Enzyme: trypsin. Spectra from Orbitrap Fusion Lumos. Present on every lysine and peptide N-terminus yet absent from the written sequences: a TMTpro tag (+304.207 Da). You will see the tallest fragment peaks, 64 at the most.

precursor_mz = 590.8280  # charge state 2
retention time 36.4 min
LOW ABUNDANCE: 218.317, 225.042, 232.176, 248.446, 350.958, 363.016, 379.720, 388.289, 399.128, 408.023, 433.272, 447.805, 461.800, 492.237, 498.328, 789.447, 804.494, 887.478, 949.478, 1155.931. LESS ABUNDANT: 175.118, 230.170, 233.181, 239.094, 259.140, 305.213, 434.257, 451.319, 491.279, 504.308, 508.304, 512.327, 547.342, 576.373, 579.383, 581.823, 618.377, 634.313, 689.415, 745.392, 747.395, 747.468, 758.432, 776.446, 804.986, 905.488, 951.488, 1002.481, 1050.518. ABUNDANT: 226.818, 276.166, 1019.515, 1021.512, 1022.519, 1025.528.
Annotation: 175.118 -> y1 | 259.140 -> y2-NH3 | 276.166 -> y2 | 305.213 -> whole tag | 434.257 -> b1 | 492.237 -> y4 | 547.342 -> b2 | 581.823 -> p-H2O(2+) | 618.377 -> b3 | 634.313 -> y6 | 689.415 -> b4 | 747.395 -> y7 | 758.432 -> b5-H2O | 776.446 -> b5 | 887.478 -> b6-H2O | 905.488 -> b6
Assignment: ELAASETR (prob. 99%)
PTMs: only the fixed ones
Error: -0.5 ppm
Cleavages seen: 7 of 7
Observed mass: 1179.641 Da